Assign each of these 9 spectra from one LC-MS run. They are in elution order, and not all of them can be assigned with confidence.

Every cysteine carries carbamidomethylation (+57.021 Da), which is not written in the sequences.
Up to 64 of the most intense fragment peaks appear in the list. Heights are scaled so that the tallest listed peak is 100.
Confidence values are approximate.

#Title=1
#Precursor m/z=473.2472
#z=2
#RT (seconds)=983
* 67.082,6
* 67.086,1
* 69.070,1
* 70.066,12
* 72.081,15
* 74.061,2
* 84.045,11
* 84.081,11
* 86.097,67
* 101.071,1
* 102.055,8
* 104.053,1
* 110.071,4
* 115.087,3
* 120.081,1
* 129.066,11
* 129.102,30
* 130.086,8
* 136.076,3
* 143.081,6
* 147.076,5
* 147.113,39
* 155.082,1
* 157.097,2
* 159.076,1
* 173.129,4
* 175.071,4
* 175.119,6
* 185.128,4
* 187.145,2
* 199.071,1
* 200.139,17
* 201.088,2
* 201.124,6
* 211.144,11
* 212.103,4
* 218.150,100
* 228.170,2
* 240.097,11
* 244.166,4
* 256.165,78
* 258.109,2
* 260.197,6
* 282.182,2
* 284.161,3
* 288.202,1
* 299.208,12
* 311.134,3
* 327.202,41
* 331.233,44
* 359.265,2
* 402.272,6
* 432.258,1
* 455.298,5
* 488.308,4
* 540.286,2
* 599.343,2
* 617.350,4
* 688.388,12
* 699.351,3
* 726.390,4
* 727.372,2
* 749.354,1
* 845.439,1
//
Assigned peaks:
| m/z | ion |
|---|---|
| 72.08 | imm. V |
| 84.05 | imm. E-H2O |
| 84.08 | imm. K-NH3 |
| 86.10 | imm. L/I |
| 101.07 | imm. Q |
| 102.06 | a1 |
| 129.10 | y1-H2O |
| 130.09 | y1-NH3 |
| 147.11 | y1 |
| 240.10 | b2-H2O |
| 258.11 | b2 |
| 260.20 | y2 |
| 311.13 | b3-H2O |
| 359.27 | y3 |
| 488.31 | y4 |
| 599.34 | y5-H2O |
| 617.35 | y5 |
| 688.39 | y6 |
Proposed sequence: EQAEEVLK (prob. 0.95)
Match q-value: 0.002

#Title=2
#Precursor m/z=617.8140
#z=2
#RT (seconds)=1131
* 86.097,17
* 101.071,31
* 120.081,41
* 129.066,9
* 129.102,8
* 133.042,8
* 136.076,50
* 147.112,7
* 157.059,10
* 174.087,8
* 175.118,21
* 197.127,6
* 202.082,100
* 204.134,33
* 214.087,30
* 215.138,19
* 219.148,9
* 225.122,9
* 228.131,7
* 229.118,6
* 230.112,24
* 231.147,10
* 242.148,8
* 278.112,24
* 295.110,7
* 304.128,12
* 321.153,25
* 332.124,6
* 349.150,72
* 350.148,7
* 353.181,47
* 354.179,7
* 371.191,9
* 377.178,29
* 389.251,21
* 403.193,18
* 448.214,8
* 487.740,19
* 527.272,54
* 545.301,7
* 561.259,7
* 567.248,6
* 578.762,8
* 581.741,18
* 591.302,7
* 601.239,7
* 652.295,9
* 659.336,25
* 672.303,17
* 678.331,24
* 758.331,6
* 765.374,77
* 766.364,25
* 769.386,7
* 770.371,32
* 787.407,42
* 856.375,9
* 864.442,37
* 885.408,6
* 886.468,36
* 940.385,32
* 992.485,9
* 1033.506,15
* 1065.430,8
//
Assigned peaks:
| m/z | ion |
|---|---|
| 86.10 | imm. L/I |
| 101.07 | imm. Q |
| 120.08 | imm. F |
| 129.10 | y1-H2O |
| 147.11 | y1 |
| 174.09 | a2 |
| 202.08 | b2 |
| 204.13 | y2 |
| 321.15 | a3 |
| 332.12 | b3-NH3 |
| 349.15 | b3 |
| 448.21 | b4 |
| 545.30 | y5 |
| 659.34 | y6 |
| 672.30 | b6-H2O |
| 770.37 | y7-NH3 |
| 787.41 | y7 |
| 886.47 | y8 |
Proposed sequence: SNFVQNNNLGK (prob. 0.95)
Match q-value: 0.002

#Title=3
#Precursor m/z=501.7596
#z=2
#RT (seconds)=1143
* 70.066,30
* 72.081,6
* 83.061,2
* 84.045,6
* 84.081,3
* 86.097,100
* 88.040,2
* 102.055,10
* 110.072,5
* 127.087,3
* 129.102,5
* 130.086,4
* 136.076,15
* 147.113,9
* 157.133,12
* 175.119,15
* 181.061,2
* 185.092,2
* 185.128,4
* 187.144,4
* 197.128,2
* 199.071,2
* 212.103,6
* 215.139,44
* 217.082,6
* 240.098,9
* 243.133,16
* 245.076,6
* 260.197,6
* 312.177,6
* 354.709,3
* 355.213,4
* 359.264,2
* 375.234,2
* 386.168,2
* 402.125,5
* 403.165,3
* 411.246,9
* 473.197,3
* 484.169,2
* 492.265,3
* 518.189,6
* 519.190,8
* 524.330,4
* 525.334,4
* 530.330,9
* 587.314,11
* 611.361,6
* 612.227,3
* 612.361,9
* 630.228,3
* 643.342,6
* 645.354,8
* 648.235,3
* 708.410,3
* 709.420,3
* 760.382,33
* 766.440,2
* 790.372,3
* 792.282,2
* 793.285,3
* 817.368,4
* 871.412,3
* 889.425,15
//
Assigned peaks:
| m/z | ion |
|---|---|
| 84.05 | imm. E-H2O |
| 86.10 | imm. L/I |
| 88.04 | imm. D |
| 102.06 | imm. E |
| 175.12 | y1 |
| 215.14 | a2 |
| 217.08 | internal ED-CO |
| 243.13 | b2 |
| 245.08 | internal ED |
| 645.35 | y5 |
| 760.38 | y6 |
| 871.41 | y7-H2O |
| 889.43 | y7 |
Proposed sequence: LEDEDLLR (prob. 0.70); else anything else (prob. 0.30)

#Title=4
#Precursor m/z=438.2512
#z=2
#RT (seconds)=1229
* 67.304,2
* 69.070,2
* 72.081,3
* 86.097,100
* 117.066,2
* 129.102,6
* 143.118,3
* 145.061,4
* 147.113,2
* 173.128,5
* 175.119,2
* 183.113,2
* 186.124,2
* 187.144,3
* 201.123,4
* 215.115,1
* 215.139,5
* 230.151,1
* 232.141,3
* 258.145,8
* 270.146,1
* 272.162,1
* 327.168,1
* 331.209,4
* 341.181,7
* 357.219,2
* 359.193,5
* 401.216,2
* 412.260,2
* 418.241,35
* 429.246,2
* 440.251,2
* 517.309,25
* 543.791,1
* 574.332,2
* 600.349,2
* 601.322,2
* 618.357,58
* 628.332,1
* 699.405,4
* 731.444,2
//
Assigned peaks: no ion series assigned
Proposed sequence: none found

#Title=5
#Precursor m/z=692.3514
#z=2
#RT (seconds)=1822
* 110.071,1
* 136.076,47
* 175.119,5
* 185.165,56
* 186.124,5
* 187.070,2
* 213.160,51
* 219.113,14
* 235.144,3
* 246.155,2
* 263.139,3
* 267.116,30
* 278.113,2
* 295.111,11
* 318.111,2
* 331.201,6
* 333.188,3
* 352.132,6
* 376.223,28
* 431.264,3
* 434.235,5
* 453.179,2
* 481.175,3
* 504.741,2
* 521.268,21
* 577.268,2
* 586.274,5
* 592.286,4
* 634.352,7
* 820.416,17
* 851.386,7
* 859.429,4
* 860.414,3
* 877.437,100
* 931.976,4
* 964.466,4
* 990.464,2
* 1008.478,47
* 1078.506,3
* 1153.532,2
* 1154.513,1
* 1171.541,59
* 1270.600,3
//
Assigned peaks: no ion series assigned
Proposed sequence: no peptide assigned

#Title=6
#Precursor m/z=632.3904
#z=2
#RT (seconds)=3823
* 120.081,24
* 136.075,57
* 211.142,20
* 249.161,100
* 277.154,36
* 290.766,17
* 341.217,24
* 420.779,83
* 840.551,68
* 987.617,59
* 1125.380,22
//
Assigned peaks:
| m/z | ion |
|---|---|
| 120.08 | imm. F |
| 136.08 | imm. Y |
| 211.14 | internal PI |
| 249.16 | a2 |
| 277.15 | b2 |
| 420.78 | y8^2+ |
| 840.55 | y8 |
| 987.62 | y9 |
Proposed sequence: YIFPILSALVK (prob. 0.60); else anything else (prob. 0.40)

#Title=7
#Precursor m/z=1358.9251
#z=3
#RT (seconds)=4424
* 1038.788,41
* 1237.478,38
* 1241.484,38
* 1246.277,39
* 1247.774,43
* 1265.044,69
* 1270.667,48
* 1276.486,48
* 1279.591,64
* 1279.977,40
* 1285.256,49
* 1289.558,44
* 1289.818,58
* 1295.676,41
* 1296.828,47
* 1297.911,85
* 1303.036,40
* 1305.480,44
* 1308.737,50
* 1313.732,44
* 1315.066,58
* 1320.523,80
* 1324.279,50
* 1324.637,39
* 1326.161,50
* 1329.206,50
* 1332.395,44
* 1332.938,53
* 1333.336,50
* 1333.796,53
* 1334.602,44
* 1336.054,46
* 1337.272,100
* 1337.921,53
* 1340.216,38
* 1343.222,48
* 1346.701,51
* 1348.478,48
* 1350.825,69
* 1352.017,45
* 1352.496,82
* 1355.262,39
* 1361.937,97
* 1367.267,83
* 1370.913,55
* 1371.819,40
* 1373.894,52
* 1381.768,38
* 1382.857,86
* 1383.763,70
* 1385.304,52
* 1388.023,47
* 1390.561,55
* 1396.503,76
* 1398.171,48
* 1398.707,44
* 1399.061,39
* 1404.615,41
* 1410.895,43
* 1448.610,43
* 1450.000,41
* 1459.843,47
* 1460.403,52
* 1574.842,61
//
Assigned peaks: no ion series assigned
Proposed sequence: unknown

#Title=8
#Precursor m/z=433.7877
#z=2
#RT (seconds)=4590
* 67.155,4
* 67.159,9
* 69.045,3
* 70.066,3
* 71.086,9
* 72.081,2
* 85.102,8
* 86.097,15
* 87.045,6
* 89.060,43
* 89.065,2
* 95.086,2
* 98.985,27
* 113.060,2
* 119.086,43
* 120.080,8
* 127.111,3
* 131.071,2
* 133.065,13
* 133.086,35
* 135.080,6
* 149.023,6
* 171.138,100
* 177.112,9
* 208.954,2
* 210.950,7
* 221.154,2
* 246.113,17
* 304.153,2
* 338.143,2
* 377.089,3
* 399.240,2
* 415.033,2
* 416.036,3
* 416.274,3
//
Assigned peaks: no ion series assigned
Proposed sequence: no reliable match

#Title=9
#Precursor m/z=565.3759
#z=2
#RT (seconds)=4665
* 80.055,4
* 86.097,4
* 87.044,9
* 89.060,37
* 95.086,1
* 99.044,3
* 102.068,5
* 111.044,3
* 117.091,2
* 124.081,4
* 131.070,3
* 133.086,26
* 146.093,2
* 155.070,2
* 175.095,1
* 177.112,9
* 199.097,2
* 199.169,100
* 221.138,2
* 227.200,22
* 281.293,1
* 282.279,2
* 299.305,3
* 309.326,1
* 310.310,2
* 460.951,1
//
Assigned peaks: no ion series assigned
Proposed sequence: no reliable match

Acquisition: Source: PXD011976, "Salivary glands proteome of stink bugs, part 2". The origin of the sample is Nezara viridula. Sample details: material: salivary glands; sex and stage: mature female; extract: soluble protein extract, trypsin digest. The protease here was trypsin. Measurements were performed with Q Exactive Plus as the instrument.